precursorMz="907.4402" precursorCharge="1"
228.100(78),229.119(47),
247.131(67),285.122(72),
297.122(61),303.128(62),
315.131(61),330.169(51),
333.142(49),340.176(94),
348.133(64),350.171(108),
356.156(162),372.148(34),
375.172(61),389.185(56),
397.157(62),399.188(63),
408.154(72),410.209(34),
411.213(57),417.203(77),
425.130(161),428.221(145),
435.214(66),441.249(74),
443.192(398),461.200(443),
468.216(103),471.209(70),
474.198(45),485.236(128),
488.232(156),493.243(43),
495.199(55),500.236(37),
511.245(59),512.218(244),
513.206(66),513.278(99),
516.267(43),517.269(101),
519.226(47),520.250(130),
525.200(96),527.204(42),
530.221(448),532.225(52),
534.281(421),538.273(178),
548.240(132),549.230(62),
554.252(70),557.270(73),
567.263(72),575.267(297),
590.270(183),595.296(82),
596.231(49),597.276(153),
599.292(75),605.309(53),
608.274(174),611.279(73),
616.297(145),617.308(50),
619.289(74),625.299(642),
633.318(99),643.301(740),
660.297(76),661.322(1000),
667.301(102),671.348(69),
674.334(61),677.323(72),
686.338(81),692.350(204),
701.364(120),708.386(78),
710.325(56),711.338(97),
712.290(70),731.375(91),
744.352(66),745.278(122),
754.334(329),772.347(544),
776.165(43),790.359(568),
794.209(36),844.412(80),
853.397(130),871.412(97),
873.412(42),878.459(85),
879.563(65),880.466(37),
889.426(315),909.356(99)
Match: SQSASSLEV - near certain
Modifications: none
Monoisotopic mass: 906.4294 Da
Error: +3.8 ppm
Bonds covered: 7 of 8
Precursor neutral mass: 906.433 Da
Order taken from the database: S1-Q2
Peak labels: y2-H2O (229.119) | y2 (247.131) | b3 (303.128) | int. SLE (330.169) | int. SASS (333.142) | b4-H2O (356.156) | int. SSLE (417.203) | b5-H2O (443.192) | b5 (461.200) | y5-H2O (516.267) | b6-H2O (530.221) | y5 (534.281) | b6 (548.240) | y6 (605.309) | a7 (633.318) | b7-H2O (643.301) | b7 (661.322) | y7-H2O (674.334) | y7 (692.350) | b8-H2O (772.347) | b8 (790.359) | precursor-H2O (889.426)

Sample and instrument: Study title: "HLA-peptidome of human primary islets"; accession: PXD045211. Sampled organism(s): Homo sapiens. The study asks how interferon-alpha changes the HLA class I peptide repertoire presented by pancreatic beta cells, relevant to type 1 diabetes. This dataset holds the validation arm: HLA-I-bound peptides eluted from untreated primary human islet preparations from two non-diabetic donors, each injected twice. The sample: material: pancreatic islets; clinical group: non-diabetic donor; treatment: none (untreated); extract: HLA class I-bound peptides (W6/32 immunoprecipitation). No digest: the peptides were measured without adding a protease. These spectra were measured on timsTOF SCP.